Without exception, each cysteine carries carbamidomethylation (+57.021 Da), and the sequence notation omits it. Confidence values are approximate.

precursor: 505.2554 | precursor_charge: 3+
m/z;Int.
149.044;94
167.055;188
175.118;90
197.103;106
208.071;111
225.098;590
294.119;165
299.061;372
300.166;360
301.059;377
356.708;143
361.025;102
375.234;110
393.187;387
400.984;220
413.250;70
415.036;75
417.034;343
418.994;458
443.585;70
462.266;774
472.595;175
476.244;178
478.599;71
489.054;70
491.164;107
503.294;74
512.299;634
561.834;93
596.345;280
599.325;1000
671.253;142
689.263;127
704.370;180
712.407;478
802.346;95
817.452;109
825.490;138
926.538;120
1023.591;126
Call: SHS[+79.9663]VPTILHSSLR [99%]
Mods: phosphorylation on S3 | Precursor mass error: -0.4 ppm | Bonds covered: 11 of 12 | Order not fixed by the main ion series: S11-L12
Fragment ions: 175.118 = y1 | 197.103 = a2 | 225.098 = b2 | 294.119 = b3-H3PO4 | 300.166 = y5++ | 356.708 = y6++ | 375.234 = y3 | 393.187 = b4-H3PO4 | 413.250 = y7++ | 462.266 = y4 | 472.595 = p-H3PO4+++ | 476.244 = y12+++ | 491.164 = b4 | 503.294 = y9-H2O++ | 512.299 = y9++ | 561.834 = y10++ | 596.345 = y11-H3PO4++ | 599.325 = y5 | 671.253 = b6-H2O | 689.263 = b6 | 704.370 = b7-H3PO4 | 712.407 = y6 | 802.346 = b7 | 817.452 = b8-H3PO4 | 825.490 = y7 | 926.538 = y8 | 1023.591 = y9

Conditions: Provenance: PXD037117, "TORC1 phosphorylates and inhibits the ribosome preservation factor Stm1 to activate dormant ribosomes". Species in the dataset: Saccharomyces cerevisiae and Homo sapiens. Sample details: extract: phosphopeptides (Fe(III)-IMAC enrichment). The experiment used Orbitrap Fusion Lumos as its mass spectrometer.